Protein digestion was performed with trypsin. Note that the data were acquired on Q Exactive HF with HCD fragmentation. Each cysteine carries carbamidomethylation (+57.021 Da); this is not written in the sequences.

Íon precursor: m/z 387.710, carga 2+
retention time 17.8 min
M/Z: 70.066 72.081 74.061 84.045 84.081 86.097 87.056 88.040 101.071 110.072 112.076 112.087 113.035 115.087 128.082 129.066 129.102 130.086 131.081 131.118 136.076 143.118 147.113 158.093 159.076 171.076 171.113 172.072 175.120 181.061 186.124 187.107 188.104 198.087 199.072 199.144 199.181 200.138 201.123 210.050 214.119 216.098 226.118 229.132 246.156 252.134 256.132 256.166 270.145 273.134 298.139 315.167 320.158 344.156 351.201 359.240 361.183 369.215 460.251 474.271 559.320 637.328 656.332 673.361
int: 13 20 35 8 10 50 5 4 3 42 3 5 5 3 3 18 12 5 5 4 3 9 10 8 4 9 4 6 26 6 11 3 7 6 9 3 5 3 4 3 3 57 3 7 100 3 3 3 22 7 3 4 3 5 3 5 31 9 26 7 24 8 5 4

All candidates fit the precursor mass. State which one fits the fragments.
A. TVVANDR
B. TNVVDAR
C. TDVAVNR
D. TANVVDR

B, which is TNVVDAR. Matched fragment ions of the b and y series: 3 for A, 8 for B, 2 for C and 2 for D.

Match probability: 0.99
Fragment matches:
ion	m/z
imm V	72.08
a1	74.06
imm N	87.06
imm D	88.04
imm R-NH3	112.09
y1-NH3	158.09
y1	175.12
int(NV-CO)	186.12
a2	188.10
b2-H2O	198.09
b2-NH3	199.07
int(VV)	199.14
int(NV)	214.12
b2	216.10
y2-NH3	229.13
y2	246.16
b3-NH3	298.14
b3	315.17
y3-NH3	344.16
y3	361.18
y4	460.25
y5	559.32
y6-NH3	656.33
y6	673.36